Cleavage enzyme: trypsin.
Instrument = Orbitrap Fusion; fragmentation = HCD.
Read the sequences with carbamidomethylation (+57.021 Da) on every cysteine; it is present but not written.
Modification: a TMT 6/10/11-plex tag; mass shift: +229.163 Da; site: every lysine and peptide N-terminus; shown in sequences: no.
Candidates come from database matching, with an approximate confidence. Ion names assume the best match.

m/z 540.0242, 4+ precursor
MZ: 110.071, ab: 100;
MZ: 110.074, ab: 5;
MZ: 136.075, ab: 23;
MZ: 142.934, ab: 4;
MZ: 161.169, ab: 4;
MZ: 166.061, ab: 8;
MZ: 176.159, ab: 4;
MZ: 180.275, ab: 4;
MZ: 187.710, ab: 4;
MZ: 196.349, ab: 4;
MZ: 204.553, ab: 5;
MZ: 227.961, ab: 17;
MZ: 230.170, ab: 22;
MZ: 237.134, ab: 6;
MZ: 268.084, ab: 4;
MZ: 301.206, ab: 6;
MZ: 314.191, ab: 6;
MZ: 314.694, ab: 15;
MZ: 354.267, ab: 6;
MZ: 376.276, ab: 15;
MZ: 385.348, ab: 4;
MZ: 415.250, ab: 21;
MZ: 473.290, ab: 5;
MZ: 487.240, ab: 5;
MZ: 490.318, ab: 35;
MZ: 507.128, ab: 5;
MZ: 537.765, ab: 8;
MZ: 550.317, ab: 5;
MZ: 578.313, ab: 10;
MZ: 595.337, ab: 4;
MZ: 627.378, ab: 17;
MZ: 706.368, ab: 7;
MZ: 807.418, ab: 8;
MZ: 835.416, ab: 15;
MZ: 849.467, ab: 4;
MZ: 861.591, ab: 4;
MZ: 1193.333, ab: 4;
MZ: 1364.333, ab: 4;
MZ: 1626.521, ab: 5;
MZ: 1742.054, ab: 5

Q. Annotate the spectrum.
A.
- 376.28: y1 +K
- 490.32: y2 +N
- 627.38: y3 +H
- 314.19: y3^2+
- 301.21: b1 +A
- 415.25: b2 +N
- 578.31: b3 +Y
- 706.37: b4 +Q
- 835.42: b5 +E
- 473.29: y2-17
- 550.32: a3
- 807.42: a5
- 237.13: internal VH
- 110.07: imm(H)
- 136.08: imm(Y)
- 230.17: intact tag

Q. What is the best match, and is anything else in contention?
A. ANYQEHTNEDVHNK
Reliability: near certain, 99%

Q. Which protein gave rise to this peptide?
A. Uncharacterized protein, isoform C (Dmel\CG1161, Q59E06), residues 167 to 180.